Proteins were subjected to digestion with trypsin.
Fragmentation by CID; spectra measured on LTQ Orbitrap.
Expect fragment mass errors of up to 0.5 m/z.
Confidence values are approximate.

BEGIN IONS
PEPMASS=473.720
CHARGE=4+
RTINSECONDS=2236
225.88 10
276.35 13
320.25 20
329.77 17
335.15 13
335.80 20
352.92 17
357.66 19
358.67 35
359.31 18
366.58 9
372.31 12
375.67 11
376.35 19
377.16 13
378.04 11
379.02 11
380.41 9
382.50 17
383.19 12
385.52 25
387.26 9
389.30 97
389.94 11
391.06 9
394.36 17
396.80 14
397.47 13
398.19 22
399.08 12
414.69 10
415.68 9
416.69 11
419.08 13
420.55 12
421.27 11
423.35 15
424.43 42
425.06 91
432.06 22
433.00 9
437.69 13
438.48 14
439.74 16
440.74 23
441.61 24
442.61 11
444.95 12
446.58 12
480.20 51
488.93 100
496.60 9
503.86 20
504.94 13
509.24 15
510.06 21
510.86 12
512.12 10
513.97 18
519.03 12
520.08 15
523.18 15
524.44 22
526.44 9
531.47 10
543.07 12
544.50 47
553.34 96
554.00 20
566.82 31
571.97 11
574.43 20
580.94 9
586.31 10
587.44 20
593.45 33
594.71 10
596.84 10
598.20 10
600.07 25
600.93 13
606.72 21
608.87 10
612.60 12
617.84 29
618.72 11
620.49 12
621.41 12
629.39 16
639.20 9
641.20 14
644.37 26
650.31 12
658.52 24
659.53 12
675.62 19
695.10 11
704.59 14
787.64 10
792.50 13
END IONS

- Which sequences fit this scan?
  NGKDQDEEQAPEYRGR
Match confidence: secure, 99%

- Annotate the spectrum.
  389.30 y6++, 425.06 y7++, 488.93 y8++, 553.34 y9++, 593.45 y15+++, 617.84 y10++